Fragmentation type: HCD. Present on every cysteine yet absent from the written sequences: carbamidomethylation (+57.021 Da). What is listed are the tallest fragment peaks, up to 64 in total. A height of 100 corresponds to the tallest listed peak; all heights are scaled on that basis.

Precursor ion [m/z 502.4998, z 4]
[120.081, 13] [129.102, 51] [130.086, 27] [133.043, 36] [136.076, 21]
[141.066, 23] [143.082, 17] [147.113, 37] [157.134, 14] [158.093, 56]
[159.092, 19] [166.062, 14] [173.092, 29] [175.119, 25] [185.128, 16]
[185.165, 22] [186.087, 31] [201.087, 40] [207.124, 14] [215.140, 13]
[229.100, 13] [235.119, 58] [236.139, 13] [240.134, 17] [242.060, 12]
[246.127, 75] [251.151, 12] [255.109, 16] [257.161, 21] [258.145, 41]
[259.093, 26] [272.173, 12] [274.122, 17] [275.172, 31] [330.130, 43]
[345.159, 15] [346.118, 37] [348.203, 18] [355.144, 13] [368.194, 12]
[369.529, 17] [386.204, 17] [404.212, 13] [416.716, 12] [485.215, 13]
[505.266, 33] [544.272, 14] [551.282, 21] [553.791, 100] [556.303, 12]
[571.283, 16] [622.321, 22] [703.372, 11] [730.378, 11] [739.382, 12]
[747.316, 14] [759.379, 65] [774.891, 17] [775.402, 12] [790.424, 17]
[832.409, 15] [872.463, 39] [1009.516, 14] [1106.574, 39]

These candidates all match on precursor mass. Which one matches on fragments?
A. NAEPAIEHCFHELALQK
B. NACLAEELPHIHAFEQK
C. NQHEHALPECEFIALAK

B; NACLAEELPHIHAFEQK.

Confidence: firm, 99%
Labelled peaks: [(147.113, "y1 +K"), (275.172, "y2 +Q"), (404.212, "y3 +E"), (551.282, "y4 +F"), (622.321, "y5 +A"), (759.379, "y6 +H"), (872.463, "y7 +I"), (1009.516, "y8 +H"), (505.266, "y8^2"), (1106.574, "y9 +P"), (553.791, "y9^2"), (369.529, "y9^3"), (739.382, "y12^2 +EEL"), (774.891, "y13^2 +A"), (186.087, "b2 +NA"), (346.118, "b3 +C"), (129.102, "y1-H2O"), (130.086, "y1-NH3"), (257.161, "y2-H2O"), (258.145, "y2-NH3"), (386.204, "y3-H2O"), (730.378, "y12-H2O^2"), (158.093, "a2"), (157.134, "int. LA-CO"), (173.092, "int. AE-CO"), (185.128, "int. LA"), (201.087, "int. AE"), (207.124, "int. PH-CO"), (235.119, "int. PH"), (246.127, "int. CL-CO"), (251.151, "int. HI"), (259.093, "int. EE"), (274.122, "int. CL"), (330.130, "int. AEE"), (345.159, "int. ACL"), (348.203, "int. LPH"), (485.215, "int. HAFE"), (556.303, "int. PHIHA"), (703.372, "int. PHIHAF"), (120.081, "immonium F"), (133.043, "immonium C(cam)")]